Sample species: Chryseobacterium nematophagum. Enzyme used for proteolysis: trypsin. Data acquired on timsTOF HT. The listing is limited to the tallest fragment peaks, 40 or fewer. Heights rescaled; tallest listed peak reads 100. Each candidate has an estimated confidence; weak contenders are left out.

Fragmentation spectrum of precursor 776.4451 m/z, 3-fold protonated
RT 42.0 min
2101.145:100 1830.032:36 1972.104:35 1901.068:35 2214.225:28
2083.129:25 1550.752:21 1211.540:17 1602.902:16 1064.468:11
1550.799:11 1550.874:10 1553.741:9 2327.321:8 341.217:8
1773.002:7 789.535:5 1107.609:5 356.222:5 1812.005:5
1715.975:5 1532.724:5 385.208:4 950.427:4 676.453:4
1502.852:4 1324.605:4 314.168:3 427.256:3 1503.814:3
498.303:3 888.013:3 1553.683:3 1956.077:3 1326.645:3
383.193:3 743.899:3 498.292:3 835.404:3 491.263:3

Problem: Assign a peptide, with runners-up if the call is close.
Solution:
  IIEAAGGIVNNENKDILFIKR	0.99

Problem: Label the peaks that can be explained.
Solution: 356.222 b_3, 385.208 IEAA internal, 427.256 b_4, 498.292 b_5, 676.453 y_5, 743.899 y_12-NH3^2, 789.535 y_6, 1107.609 y_20^2, 1503.814 y_12, 1602.902 y_13, 1715.975 y_14, 1773.002 y_15, 1812.005 y_16-H2O, 1830.032 y_16, 1901.068 y_17, 1972.104 y_18, 2083.129 y_19-H2O, 2101.145 y_19, 2214.225 y_20, 2327.321 precursor

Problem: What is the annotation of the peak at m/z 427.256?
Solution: The annotation at m/z 427.256 is b_4, which stands for the first 4 residues (IIEA), charge 1+.